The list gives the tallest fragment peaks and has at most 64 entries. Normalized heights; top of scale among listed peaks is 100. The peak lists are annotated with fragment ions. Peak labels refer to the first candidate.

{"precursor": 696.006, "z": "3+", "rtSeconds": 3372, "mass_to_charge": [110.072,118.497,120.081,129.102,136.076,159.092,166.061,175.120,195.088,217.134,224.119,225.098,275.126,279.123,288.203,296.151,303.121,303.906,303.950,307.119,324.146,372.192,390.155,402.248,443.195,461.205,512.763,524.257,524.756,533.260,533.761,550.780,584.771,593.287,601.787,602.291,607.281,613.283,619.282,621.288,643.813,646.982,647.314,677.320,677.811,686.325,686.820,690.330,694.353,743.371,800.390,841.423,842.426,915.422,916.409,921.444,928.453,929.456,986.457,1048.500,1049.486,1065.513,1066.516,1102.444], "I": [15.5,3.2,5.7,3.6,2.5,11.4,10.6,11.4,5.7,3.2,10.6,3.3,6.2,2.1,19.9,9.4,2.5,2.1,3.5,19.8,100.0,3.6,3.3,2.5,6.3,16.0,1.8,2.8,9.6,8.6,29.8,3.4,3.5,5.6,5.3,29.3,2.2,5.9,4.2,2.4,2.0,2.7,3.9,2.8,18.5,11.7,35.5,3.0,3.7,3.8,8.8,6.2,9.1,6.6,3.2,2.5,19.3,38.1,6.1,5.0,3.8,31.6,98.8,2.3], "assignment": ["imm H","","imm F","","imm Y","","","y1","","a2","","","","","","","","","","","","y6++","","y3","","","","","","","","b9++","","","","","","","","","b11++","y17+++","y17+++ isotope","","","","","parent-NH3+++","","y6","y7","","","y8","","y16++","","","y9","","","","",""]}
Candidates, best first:
  FPGIKHEYQAN(+0.98)GPEDLNR	fairly high, 90%
Modifications: deamidation on N11 | Chemical formula: C92H136N26O30 | Calculated monoisotopic mass: 2084.9916 Da | Cleavages seen: 8 of 17 | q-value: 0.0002 | Protein: Destrin (Dstn, Q9R0P5) | Taxon: Mus musculus | Order not fixed by the main ion series: G3-Q9, P13-D15, L16-N17

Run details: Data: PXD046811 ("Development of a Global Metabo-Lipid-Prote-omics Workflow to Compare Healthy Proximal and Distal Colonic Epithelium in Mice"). The sample was taken from Mus musculus. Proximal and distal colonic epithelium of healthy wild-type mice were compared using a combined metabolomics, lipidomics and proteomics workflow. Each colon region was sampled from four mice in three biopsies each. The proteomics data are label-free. Experimental condition: genotype: wild type; health: healthy. Protease used: trypsin. Run on Q Exactive HF-X, fragmented with HCD.